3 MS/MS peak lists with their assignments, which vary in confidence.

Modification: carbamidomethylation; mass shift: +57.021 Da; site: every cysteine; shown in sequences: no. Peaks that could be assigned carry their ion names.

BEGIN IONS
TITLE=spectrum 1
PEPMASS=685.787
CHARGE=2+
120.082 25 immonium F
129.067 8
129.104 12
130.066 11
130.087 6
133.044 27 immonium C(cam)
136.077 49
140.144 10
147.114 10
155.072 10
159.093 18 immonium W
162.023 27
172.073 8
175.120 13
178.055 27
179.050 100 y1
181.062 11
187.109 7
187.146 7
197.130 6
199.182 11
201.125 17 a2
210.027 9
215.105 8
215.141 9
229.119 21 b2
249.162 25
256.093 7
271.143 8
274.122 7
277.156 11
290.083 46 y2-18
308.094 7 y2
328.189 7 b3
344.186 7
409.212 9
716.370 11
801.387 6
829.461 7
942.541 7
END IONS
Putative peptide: LDVGNFSWGSEC (likely)
Observed mass: 1369.559 Da

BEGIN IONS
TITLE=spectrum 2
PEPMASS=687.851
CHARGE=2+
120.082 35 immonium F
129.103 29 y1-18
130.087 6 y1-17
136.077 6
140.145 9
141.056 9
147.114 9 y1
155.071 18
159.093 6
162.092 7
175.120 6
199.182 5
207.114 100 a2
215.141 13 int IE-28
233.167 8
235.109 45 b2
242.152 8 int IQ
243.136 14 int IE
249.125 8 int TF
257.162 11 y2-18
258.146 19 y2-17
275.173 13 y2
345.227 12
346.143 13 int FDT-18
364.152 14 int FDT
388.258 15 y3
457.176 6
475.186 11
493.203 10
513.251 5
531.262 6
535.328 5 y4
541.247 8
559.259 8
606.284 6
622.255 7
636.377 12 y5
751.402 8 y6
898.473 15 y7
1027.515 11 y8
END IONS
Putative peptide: SFIEFDTFIQK (confident)
Chemical formula: C66H95N13O19 | Intensity explained: 72% | Organism: Homo sapiens | Observed mass: 1373.687 Da

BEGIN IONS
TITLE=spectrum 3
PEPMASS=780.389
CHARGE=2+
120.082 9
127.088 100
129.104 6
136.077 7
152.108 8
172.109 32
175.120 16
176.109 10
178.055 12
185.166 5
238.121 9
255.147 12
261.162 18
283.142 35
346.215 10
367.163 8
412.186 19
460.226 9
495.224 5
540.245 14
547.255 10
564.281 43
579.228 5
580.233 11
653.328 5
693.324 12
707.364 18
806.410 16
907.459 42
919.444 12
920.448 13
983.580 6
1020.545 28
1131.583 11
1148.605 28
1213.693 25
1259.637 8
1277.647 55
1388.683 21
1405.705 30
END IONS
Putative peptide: none found
Observed mass: 1558.763 Da

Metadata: Taxonomy: Homo sapiens. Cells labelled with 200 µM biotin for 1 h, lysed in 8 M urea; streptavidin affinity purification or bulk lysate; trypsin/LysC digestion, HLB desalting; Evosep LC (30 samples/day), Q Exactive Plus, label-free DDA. enzyme=trypsin. Fragment peaks have been charge-reduced to 1+ wherever their charge could be determined.